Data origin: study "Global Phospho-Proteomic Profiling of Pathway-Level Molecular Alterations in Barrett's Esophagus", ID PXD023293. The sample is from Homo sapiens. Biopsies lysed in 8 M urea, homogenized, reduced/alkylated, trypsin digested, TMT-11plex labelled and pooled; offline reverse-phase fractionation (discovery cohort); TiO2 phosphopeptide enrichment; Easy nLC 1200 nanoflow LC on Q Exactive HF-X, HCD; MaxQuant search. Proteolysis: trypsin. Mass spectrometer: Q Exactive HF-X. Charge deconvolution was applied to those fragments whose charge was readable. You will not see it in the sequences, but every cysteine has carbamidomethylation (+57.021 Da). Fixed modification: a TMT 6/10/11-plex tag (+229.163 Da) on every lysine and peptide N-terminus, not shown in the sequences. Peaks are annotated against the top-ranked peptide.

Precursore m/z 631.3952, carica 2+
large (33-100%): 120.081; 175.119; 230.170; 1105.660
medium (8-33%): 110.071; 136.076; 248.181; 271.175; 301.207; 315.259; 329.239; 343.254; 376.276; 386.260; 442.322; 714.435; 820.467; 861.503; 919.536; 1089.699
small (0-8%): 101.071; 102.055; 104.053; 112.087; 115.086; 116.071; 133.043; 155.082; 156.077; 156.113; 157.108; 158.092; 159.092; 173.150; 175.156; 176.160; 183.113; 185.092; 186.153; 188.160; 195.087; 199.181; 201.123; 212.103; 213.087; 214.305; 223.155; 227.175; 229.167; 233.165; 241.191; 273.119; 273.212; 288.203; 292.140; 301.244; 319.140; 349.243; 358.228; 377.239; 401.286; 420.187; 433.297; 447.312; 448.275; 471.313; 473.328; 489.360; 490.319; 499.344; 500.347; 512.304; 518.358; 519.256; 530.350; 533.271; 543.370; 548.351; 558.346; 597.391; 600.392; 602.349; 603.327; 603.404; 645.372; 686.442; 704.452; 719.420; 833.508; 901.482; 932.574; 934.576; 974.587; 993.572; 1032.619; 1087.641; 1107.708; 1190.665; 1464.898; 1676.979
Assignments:
- y1 +R, 175.12
- y2 +L, 288.20
- y3 +I, 401.29
- y4 +F, 548.35
- y6 +GN, 719.42
- y7 +T, 820.47
- y8 +V, 919.54
- b1 +I, 343.25
- b2 +V, 442.32
- b3 +T, 543.37
- b4 +G, 600.39
- b5 +N, 714.44
- b6 +F, 861.50
- b7 +I, 974.59
- y1-H2O, 157.11
- y1-NH3, 158.09
- y2-NH3, 271.18
- y5-NH3, 645.37
- a1, 315.26
- a5, 686.44
- a6, 833.51
- internal TGN, 273.12
- internal GNF, 319.14
- internal TGNF, 420.19
- R-NH3 immonium, 112.09
- F immonium, 120.08
- whole tag, 230.17
Candidates, best first:
1. IVTGNFILR - 99%
Source protein: F-box only protein 22 (FBXO22, Q8NEZ5)
Position in protein: 368-376
Protein's organism: Homo sapiens
Residues the ladder does not order: none